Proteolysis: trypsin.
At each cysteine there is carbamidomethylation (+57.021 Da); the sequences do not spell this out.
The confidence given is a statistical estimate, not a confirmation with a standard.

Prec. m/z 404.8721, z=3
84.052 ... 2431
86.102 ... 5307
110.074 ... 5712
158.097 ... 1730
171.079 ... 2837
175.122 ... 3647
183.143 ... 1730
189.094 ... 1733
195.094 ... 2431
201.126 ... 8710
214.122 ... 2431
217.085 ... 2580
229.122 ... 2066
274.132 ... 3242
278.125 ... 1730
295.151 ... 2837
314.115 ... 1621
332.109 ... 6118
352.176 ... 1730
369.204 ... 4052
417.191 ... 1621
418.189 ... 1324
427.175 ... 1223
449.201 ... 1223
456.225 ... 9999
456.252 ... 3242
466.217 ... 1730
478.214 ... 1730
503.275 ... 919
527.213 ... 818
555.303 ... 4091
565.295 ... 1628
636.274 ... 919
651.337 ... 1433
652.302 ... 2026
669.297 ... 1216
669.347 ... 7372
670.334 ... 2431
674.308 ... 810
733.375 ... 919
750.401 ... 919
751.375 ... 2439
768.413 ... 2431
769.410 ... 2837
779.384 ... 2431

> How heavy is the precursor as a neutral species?
Neutral mass = 3 × (m/z − 1.00728) = 1211.594 Da.

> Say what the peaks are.
- 110.074: Imm-H
- 175.122: y1
- 214.122: int VN
- 217.085: b2
- 295.151: y2-17
- 332.109: b3
- 352.176: y3-17
- 369.204: y3
- 427.175: b4-18
- 456.225: y4
- 555.303: y5
- 651.337: y6-18
- 669.347: y6
- 750.401: y7-18
- 751.375: y7-17
- 768.413: y7

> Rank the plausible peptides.
TDDIVNVSGHR
Confidence: 99%

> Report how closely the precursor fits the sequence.
The mass error is +4.1 ppm, as the calculated m/z is 404.8704.

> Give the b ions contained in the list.
b2 and b3.